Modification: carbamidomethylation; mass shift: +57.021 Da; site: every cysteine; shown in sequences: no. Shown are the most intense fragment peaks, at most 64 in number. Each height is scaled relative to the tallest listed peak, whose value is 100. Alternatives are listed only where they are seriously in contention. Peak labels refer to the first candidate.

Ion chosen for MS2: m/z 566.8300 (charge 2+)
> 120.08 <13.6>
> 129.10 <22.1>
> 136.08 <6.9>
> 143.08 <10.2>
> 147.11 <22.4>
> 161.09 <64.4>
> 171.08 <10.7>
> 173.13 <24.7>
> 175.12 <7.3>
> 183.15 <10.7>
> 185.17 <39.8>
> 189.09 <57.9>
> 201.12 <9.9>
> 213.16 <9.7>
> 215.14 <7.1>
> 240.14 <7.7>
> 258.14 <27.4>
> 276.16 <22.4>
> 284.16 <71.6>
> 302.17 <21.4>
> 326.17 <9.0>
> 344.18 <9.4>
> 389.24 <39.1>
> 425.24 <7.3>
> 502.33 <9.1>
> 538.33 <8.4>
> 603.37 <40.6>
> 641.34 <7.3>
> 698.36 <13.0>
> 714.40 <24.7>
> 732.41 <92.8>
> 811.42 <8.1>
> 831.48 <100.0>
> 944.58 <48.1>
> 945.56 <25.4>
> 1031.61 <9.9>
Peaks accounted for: [(831.48, "y7"), (732.41, "y6"), (284.16, "b3-H2O"), (161.09, "a2"), (189.09, "b2"), (944.58, "y8"), (603.37, "y5"), (185.17, "LV-CO internal"), (389.24, "y3"), (258.14, "y2-H2O"), (714.40, "y6-H2O"), (173.13, "SL-CO internal"), (147.11, "y1"), (276.16, "y2"), (129.10, "y1-H2O"), (302.17, "b3"), (171.08, "b2-H2O"), (1031.61, "y9"), (201.12, "SL internal"), (213.16, "LV internal"), (502.33, "y4"), (215.14, "TL internal")]
Suggested sequence: TSLVETLLEK - 0.99
Modified residues: none
Formula: C50H89N11O18
Theoretical neutral mass: 1131.6387 Da
Intensity explained: 84%
From protein: Tropinone reductase homolog At5g06060 (At5g06060, Q9LHT0)
Protein positions: 196-205
Species: Arabidopsis thaliana
Neutral mass: 1131.645 Da
Residues the ladder does not order: none

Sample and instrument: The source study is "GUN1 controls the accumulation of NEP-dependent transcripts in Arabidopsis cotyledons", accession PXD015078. The sample analysed here came from Arabidopsis thaliana. Experimental condition: strain: Col-0; genotype: wild type; material: seedlings (cotyledons); treatment: none (no lincomycin); time: 6 days after sowing; extract: soluble protein fraction. The enzyme used for digestion was trypsin. MS instrument: Q Exactive.